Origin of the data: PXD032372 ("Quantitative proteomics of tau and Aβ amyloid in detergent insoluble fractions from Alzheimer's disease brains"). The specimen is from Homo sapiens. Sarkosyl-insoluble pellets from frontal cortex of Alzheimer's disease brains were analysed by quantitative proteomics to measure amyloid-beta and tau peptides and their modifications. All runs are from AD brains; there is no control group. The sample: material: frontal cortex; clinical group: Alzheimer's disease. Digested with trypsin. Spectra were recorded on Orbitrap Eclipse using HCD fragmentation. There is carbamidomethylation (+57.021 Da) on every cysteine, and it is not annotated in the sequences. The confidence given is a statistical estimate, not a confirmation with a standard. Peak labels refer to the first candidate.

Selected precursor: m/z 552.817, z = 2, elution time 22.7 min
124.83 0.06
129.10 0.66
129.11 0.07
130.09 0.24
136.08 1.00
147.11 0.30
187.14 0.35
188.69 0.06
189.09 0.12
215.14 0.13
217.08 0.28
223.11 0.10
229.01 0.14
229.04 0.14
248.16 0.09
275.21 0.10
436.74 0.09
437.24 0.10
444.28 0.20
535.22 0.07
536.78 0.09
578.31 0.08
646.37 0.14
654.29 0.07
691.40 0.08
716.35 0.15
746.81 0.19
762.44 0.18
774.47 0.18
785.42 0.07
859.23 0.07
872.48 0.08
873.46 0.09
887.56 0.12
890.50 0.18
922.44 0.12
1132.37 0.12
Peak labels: {"y_1": 147.11, "y_2": 275.21, "y_5": 578.31, "y_6": 691.40, "y_7": 762.44, "y_8": 890.50, "b_2": 215.14, "y_1-18": 129.10, "y_1-17": 130.09, "y_8-18": 872.48, "y_8-17": 873.46, "y_8-18(2+)": 436.74, "y_8-17(2+)": 437.24, "a_2": 187.14}
Candidates, best first:
- TLQALSSEKK	0.99
PTMs: none | Formula: C47H85N13O17 | Calculated monoisotopic mass: 1103.6186 Da | Share of listed intensity explained: 42% | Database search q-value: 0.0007 | Species: Homo sapiens | Order taken from the database: T1-L2, S6-E8